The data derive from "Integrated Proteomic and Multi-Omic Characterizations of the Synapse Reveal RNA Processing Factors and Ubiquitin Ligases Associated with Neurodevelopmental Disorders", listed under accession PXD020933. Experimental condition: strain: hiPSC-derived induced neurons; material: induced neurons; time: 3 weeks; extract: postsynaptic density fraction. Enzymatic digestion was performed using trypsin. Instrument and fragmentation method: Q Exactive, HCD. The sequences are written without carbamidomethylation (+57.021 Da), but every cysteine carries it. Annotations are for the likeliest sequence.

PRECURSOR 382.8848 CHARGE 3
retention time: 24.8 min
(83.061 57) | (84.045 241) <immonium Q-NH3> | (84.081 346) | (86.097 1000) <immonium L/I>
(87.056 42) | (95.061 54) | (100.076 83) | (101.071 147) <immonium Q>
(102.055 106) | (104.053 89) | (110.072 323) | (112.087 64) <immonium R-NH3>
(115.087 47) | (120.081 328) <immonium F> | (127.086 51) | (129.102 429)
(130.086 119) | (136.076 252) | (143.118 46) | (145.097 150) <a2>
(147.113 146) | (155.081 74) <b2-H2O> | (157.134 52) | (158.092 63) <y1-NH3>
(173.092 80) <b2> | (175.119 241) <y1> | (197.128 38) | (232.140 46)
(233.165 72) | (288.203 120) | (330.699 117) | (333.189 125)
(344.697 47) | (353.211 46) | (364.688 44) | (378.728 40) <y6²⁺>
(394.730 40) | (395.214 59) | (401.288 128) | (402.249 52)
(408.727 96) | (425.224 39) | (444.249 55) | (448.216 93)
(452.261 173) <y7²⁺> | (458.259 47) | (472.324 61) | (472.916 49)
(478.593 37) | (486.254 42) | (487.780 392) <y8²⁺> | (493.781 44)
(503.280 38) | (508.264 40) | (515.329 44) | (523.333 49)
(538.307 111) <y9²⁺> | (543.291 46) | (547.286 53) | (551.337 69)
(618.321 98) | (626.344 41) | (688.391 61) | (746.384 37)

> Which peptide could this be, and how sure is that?
ATAFLQRPSR
Confidence in the match: 0.99
Next best: none

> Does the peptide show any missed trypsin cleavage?
The peptide contains none.

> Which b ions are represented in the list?
b2.

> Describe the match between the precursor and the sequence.
Taking 382.8841 as the calculated m/z, the error equals +1.8 ppm.

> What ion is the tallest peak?
m/z 86.097 is assigned as immonium L/I, that is, the immonium ion of leucine or isoleucine.